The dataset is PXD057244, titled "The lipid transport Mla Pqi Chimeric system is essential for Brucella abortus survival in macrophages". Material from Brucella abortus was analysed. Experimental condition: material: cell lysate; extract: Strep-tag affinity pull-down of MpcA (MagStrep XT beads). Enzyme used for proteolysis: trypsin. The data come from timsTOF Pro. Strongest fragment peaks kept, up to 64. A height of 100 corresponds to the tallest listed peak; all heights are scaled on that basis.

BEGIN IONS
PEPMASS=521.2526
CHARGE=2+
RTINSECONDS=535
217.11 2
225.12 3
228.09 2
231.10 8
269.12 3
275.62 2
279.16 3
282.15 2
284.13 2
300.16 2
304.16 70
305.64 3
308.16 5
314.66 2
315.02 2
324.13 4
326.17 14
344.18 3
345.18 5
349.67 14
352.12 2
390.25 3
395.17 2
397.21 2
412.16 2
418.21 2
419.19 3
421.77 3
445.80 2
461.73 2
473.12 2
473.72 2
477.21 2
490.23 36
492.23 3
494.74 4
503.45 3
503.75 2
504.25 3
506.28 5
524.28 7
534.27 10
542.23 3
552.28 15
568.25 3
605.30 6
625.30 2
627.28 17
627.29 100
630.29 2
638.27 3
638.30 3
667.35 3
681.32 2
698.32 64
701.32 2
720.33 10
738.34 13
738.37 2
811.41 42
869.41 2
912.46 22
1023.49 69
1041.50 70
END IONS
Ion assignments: 304.16 y2 +ER | 419.19 y3 +D | 490.23 y4 +A | 627.29 y5 +H | 698.32 y6 +A | 349.67 y6^2+ | 811.41 y7 +L | 912.46 y8 +T | 231.10 b2 +ET | 344.18 b3 +L | 552.28 b5 +AH | 738.34 b7 +AD | 326.17 b3-18 | 397.21 b4-18 | 534.27 b5-18 | 605.30 b6-18 | 720.33 b7-18 | 1041.50 parent | 324.13 internal HAD | 395.17 internal AHAD
Putative peptide: ETLAHADER (very high)
Modifications: none | Formula: C42H68N14O17 | Calculated monoisotopic mass: 1040.4887 Da | Mass error: +1.9 ppm | Share of listed intensity explained: 71%